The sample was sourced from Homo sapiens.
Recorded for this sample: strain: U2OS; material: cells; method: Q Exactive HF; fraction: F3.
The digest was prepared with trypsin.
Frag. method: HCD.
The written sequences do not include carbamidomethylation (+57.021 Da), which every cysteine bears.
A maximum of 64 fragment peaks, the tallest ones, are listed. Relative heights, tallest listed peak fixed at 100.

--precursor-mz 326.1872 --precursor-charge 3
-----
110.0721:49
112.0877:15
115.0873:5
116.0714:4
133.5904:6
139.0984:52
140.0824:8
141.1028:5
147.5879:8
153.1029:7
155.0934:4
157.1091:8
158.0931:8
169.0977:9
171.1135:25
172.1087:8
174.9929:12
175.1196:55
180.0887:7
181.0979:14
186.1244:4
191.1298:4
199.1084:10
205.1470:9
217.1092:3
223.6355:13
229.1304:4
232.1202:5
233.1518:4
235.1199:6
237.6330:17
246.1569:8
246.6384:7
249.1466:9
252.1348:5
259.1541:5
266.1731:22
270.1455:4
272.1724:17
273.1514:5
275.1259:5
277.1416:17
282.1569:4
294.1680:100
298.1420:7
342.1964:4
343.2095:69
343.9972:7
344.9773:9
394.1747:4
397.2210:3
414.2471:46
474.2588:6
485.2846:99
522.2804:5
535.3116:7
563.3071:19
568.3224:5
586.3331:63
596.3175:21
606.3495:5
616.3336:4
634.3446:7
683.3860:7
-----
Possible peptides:
* RHPTAAPAR (confident, 99%)
Mods: none; Formula: C41H69N17O11; Monoisotopic mass: 975.5362 Da; Mass error: +3.6 ppm; Protein: Zinc finger protein 142 (ZNF142, P52746); Protein's organism: Homo sapiens; Neutral mass: 975.540 Da
Assignments: {"immonium H": 110.07, "immonium R-NH3": 112.09, "internal AP-CO": 141.10, "b2++": 147.59, "y1-H2O": 157.11, "y1-NH3": 158.09, "internal AP": 169.10, "internal PT-CO": 171.11, "y3++": 172.11, "y1": 175.12, "internal PT-H2O": 181.10, "internal PT": 199.11, "y2-NH3": 229.13, "internal HP": 235.12, "b4-H2O++": 237.63, "y2": 246.16, "b4++": 246.64, "internal PTA-H2O": 252.13, "a2": 266.17, "internal PTA": 270.15, "b5-H2O++": 273.15, "b2-NH3": 277.14, "b5++": 282.16, "b2": 294.17, "y7++": 342.20, "y3": 343.21, "y4-NH3": 397.22, "y4": 414.25, "b4-H2O": 474.26, "y5": 485.28, "a5": 535.31, "b5": 563.31, "y6-H2O": 568.32, "y6": 586.33, "a6": 606.35, "b6-H2O": 616.33, "b6": 634.34, "y7": 683.39}